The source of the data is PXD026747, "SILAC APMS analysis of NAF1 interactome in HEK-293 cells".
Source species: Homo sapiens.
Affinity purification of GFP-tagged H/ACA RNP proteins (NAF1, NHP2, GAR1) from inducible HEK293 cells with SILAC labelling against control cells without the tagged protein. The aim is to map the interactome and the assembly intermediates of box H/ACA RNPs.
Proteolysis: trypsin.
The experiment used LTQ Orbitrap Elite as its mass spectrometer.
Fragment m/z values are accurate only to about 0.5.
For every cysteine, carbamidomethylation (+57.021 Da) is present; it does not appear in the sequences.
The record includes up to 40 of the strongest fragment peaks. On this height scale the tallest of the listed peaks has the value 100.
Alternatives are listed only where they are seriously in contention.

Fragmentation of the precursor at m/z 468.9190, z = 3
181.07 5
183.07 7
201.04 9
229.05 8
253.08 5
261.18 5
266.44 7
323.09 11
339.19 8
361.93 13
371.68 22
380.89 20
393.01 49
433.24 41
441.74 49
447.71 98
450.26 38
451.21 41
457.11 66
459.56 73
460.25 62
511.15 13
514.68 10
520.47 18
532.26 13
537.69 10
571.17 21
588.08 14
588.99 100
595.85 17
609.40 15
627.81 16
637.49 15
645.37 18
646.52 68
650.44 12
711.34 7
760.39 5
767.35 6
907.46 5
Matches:
- LDHK(+4)FDLM(ox)YAK(+4): 99%
Modifications: a SILAC label on K4, oxidation on M8 and a SILAC label on K11; Formula: C64H89[2H]8N15O18S; Mass error: -0.5 ppm; Matched intensity: 38%; Precursor neutral mass: 1403.735 Da; Residues whose order the peaks leave open: F5-L7, M8-A10
Fragment annotation: 532.26 y4, 907.46 y7, 520.47 y8^2+, 588.99 y9^2+, 393.01 y9^3+, 646.52 y10^2+, 229.05 b2, 627.81 b10^2+, 637.49 y10-18^2+, 201.04 a2, 323.09 y5^2+ or b5^2+, 371.68 b6-18^2+ or y6-18^2+, 380.89 y6^2+ or b6^2+, 511.15 b8^2+ or y8-18^2+, 645.37 y5 or b5